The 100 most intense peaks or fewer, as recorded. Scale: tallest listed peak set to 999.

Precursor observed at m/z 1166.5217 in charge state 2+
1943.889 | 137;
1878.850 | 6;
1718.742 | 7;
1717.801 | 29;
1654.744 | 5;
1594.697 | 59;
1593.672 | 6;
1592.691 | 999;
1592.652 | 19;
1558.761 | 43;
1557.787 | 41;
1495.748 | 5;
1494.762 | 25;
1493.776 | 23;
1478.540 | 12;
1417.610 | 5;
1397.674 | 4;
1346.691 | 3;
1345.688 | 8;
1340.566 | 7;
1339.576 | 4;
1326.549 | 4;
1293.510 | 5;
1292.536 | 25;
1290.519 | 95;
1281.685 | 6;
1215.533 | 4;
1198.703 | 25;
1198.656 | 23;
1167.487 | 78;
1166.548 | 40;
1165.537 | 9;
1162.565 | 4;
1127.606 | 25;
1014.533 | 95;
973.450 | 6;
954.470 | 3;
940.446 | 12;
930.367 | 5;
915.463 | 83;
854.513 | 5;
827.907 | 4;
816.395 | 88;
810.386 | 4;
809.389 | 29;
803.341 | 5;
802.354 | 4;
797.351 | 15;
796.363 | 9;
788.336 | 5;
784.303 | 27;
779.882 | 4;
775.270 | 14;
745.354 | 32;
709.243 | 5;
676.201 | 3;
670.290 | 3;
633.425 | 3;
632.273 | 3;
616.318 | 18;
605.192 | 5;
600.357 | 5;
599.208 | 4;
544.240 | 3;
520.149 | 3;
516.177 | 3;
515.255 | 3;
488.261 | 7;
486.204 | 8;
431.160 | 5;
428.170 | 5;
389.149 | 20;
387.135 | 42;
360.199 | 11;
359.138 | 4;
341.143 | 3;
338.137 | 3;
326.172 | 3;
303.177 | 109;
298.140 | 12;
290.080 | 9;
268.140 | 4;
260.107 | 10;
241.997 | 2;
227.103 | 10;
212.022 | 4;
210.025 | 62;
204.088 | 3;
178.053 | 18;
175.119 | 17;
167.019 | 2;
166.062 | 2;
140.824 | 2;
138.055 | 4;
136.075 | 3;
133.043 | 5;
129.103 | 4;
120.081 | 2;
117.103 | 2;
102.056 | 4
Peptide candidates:
1) VC[Carbamidomethyl]EPEC[Carbamidomethyl]PDM[Oxidation]AIVVAEQQGGAR	0.99
Modifications: carbamidomethylation on C2, carbamidomethylation on C6 and oxidation on M9; Elemental formula: C94H154N28O35S3; Precursor error: -0.2 ppm; Intensity explained: 32%; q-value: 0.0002; Protein: Uncharacterized protein (ACA1_074730, L8HHH3); Location: 89-109; Measured neutral mass: 2331.029 Da; Residues whose order the peaks leave open: V1-C2, P7-D8, G19-A20
Peak identities: immonium E at 102.06 | immonium C(cam) at 133.04 | y1 at 175.12 | b2 at 260.11 | y3 at 303.18 | y4 at 360.20 | int. C[Carbamidomethyl]EP at 387.14 | b3 at 389.15 | int. PDM[Oxidation]A at 431.16 | b4 at 486.20 | y5 at 488.26 | int. C[Carbamidomethyl]EPE at 516.18 | int. C[Carbamidomethyl]PDM[Oxidation] at 520.15 | int. PDM[Oxidation]AI at 544.24 | y6 at 616.32 | y7 at 745.35 | b6 at 775.27 | y8 at 816.40 | y9 at 915.46 | y10 at 1014.53 | y11 at 1127.61 | y12 at 1198.66 | y13-CH4SO at 1281.69 | y13 at 1345.69 | y13 M+1 at 1346.69 | y15-CH4SO at 1493.78 | y15 at 1557.79 | y16 at 1717.80 | y18 at 1943.89

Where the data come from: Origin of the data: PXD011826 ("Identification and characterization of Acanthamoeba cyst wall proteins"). Organism: Acanthamoeba castellanii str. Neff. Conditions of this sample: strain: Neff; material: purified mature cyst walls. Protein cleavage by trypsin.